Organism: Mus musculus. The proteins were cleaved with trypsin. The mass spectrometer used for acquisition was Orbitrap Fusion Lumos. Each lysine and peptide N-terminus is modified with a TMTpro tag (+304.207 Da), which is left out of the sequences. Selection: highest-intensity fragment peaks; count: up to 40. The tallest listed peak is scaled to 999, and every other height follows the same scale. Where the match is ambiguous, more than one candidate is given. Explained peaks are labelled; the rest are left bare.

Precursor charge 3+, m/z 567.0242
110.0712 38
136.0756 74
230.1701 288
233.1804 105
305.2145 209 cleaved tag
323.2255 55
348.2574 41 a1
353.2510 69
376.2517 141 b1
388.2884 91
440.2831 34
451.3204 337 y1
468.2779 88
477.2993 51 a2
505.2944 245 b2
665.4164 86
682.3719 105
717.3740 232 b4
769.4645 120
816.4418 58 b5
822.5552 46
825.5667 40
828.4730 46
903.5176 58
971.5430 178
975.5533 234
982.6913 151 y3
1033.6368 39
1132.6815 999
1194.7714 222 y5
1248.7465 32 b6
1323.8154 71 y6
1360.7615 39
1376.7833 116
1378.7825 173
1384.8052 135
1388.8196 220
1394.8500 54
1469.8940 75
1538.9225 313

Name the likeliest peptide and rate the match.
#1 AEPDVKK [secure]

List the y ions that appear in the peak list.
y1, y3, y5 and y6.

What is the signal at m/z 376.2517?
The identity of the m/z 376.2517 peak is b1: the first residue (A), charge 1+.